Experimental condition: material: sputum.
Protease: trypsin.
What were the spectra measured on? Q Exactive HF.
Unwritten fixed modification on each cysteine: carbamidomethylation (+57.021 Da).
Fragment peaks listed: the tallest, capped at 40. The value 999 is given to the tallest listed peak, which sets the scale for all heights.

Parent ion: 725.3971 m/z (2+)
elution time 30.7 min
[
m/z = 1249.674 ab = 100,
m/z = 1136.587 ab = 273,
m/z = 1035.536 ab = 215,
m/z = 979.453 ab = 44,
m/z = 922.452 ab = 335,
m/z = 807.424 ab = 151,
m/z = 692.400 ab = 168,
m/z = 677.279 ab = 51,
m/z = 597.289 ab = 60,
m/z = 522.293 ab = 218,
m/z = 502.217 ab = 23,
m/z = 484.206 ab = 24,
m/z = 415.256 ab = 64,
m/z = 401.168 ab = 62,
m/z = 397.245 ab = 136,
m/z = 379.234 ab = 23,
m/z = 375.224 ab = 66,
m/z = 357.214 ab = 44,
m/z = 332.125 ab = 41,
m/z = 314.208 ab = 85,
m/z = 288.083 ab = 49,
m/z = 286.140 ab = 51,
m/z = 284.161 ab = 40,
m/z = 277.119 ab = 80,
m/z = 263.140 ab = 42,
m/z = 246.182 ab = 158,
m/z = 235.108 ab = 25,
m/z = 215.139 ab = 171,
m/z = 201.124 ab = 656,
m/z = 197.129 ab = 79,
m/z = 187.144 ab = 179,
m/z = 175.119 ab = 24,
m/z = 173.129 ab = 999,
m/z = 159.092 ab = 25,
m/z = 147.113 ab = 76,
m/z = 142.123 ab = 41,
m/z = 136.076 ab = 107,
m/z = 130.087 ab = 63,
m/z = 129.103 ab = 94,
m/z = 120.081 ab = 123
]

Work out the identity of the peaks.
173.129 [a2] | 201.124 [b2] | 922.452 [y8] | 1136.587 [y10] | 522.293 [y4] | 1035.536 [y9] | 187.144 [int. LT-CO] | 215.139 [int. LT] | 692.400 [y6] | 246.182 [y2] | 807.424 [y7] | 397.245 [b4-H2O] | 120.081 [imm. F] | 1249.674 [y11] | 129.103 [y1-H2O] | 314.208 [b3] | 277.119 [int. FE] | 197.129 [int. LT-H2O] | 147.113 [y1] | 375.224 [y3] | 415.256 [b4] | 130.087 [y1-NH3] | 401.168 [int. IDDG] | 286.140 [int. DGI] | 288.083 [int. DDG] | 357.214 [y3-H2O]

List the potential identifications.
SILTIDDGIFEVK (0.99)

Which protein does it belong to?
Heat shock 70 kDa protein 1-like (HSPA1L, P34931), residues 210 to 222 (not unique: other genes encoding it, 1).

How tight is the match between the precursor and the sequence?
Theory gives m/z 725.3954; the error is then +2.3 ppm.

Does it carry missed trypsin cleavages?
It has none.